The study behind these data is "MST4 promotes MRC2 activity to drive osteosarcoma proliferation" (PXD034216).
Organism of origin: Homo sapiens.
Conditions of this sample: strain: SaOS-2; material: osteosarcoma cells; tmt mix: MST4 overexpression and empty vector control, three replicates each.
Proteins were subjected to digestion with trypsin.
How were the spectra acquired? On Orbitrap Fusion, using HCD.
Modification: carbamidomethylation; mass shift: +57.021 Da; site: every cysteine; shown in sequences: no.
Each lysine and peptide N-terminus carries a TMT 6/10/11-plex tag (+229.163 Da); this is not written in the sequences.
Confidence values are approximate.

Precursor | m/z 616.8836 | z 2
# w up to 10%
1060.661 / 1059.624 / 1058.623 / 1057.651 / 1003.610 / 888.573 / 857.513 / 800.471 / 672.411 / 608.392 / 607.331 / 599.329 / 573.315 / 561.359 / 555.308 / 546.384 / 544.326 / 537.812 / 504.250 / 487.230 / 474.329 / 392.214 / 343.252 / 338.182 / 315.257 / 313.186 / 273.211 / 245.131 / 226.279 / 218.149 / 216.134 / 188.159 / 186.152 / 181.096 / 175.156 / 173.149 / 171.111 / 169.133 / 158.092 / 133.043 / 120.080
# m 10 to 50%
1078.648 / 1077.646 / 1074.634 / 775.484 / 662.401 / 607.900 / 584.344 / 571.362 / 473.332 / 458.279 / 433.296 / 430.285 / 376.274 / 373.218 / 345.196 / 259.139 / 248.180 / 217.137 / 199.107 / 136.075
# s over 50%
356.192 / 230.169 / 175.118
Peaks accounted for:
376.274  y(1)
433.296  y(2)
561.359  y(3)
662.401  y(4)
775.484  y(5)
888.573  y(6)
345.196  b(1)
458.279  b(2)
571.362  b(3)
672.411  b(4)
800.471  b(5)
544.326  y(3)-NH3
430.285  a(2)
230.169  whole tag
Matches:
- DILTQGK - confident
Mods: only the fixed ones | Share of listed intensity explained: 34% | Bonds covered: 6 of 6 | From protein: Probable gluconokinase (IDNK, Q5T6J7) | Residues: 92-98 | Taxon: Homo sapiens